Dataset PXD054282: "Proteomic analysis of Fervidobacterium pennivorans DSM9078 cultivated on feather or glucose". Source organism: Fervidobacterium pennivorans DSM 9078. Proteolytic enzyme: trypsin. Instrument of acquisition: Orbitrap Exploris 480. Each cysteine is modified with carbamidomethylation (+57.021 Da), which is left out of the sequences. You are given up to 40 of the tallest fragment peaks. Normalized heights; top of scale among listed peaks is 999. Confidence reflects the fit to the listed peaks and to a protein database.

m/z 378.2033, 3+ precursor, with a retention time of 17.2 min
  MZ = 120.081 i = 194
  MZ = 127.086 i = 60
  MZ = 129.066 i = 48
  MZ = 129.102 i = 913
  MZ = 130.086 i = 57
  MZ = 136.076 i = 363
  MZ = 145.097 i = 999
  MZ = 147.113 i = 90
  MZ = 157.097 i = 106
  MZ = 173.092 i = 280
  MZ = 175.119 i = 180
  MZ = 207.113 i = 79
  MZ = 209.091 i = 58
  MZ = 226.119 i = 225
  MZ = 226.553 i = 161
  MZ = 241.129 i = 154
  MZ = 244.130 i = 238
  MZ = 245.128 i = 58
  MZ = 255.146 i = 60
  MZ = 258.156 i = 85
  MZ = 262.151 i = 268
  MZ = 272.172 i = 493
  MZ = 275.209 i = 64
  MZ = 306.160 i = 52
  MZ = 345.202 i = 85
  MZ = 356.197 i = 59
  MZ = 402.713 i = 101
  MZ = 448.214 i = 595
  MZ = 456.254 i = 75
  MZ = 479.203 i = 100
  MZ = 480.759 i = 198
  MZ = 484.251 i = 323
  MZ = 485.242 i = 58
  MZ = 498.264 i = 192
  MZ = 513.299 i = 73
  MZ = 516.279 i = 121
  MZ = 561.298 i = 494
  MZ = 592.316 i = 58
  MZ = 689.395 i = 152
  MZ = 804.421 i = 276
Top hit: TAGVDKIGESR
Match confidence: 99%
PTMs: none
Chemical formula: C46H81N15O18
Precursor error: -0.3 ppm
Intensity explained: 61%
Bond coverage: 8 of 10
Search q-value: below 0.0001
Protein: Amino acid racemase (Ferpe_0789, H9UBL2)
Protein positions: 55-65
Measured neutral mass: 1131.588 Da
Order not fixed by the main ion series: G3-V4, G8-E9
Explained peaks:
- a2, 145.097
- internal GV-CO, 129.102
- y4, 448.214
- y5, 561.298
- b2, 173.092
- y7, 804.421
- y2, 262.151
- internal DK, 244.130
- y9²⁺, 480.759
- y1, 175.119
- y6, 689.395
- y10²⁺, 516.279
- internal GV, 157.097
- y7²⁺, 402.713
- y6²⁺, 345.202
- internal AG, 129.066